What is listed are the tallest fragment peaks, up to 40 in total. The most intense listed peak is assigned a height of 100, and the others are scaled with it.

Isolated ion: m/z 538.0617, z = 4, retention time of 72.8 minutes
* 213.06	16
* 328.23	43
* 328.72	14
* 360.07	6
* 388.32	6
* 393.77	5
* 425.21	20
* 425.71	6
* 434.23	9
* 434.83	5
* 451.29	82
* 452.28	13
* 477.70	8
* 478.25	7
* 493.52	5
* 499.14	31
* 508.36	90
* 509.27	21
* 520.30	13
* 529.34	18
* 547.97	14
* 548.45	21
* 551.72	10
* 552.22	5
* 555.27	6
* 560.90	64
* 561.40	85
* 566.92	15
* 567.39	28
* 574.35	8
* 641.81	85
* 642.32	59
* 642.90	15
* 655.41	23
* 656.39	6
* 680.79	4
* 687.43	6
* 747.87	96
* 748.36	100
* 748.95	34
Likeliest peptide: [TMTpro]-IGVIVAHSSNPDFGK[TMTpro]
P(correct): 0.90
Modified residues: a TMTpro tag on the N-terminus and a TMTpro tag on K15 | Elemental formula: C85[13C]14H159N21[15N]4O27 | Calculated monoisotopic mass: 2148.2188 Da | Error: -0.5 ppm | Cleavages seen: 6 of 14 | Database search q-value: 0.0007 | Protein match: Secreted subtilisin-like protease (KY5_1731, A0A291Q4X0) | Species: Streptomyces formicae | Observed mass: 2148.218 Da | Residues whose order the peaks leave open: I1-V3, V5-N10, P11-D12
Peak identities: 748.36 -> b12++, 508.36 -> y2, 641.81 -> b10++, 451.29 -> y1, 328.23 -> y3++, 655.41 -> y3, 509.27 -> y2 13C, 452.28 -> y1 13C, 434.23 -> y5++ or y1-NH3, 574.35 -> b3, 656.39 -> y3 13C, 687.43 -> b4

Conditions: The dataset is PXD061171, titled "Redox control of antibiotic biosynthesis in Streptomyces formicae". The sample under study is from Streptomyces formicae. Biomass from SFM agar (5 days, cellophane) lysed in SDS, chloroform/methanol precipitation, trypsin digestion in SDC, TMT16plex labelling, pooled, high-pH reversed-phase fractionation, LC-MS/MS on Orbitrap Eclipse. Experimental condition: material: whole-cell biomass; medium: SFM agar; time: 5 days growth. The proteins underwent trypsin digestion. Fragmentation: CID; instrument: Orbitrap Eclipse. Fragment m/z values are accurate only to about 0.5.